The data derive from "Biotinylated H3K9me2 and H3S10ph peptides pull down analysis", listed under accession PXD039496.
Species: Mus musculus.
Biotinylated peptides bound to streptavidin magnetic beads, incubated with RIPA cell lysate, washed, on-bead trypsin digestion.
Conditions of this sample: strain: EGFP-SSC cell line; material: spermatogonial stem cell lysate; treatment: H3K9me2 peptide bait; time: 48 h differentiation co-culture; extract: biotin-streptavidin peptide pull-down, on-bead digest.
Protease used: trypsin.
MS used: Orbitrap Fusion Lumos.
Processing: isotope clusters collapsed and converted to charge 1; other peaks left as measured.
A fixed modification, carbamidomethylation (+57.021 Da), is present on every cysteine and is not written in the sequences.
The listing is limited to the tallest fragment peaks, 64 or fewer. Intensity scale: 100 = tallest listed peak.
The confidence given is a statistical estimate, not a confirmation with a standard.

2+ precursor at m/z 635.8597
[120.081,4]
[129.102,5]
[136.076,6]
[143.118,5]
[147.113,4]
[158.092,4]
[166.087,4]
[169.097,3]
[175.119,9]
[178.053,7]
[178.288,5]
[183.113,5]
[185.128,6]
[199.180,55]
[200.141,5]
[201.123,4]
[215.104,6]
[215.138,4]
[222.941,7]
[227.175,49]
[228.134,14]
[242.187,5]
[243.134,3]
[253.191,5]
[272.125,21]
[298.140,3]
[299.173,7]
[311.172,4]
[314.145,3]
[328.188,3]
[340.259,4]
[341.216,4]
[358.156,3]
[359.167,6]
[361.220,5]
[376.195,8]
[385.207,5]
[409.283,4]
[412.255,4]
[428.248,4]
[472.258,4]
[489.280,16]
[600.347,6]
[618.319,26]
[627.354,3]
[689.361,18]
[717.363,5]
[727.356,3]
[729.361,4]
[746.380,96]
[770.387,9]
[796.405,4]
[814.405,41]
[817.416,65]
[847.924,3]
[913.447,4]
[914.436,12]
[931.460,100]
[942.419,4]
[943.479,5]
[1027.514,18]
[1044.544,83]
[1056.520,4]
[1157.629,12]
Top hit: ILLNAGAEINSR
Match probability: 0.99
Alternative assignments: none found
Modifications: none | Molecular formula: C54H95N17O18 | Cleavages seen: 10 of 11 | Measured neutral mass: 1269.705 Da | Order not fixed by the main ion series: N10-S11
Ions assigned:
y1-NH3 158.092
y1 175.119
a2 199.180
int. LN-CO 200.141
int. EI-CO 215.138
b2 227.175
int. LN 228.134
int. EI 243.134
int. LNA 299.173
int. NAGA 314.145
b3 340.259
int. LLN 341.216
y3-NH3 359.167
y3 376.195
int. LLNA 412.255
y4 489.280
y5 618.319
y6 689.361
y7 746.380
y8 817.416
y9-H2O 913.447
y9-NH3 914.436
y9 931.460
y10-NH3 1027.514
y10 1044.544
y11 1157.629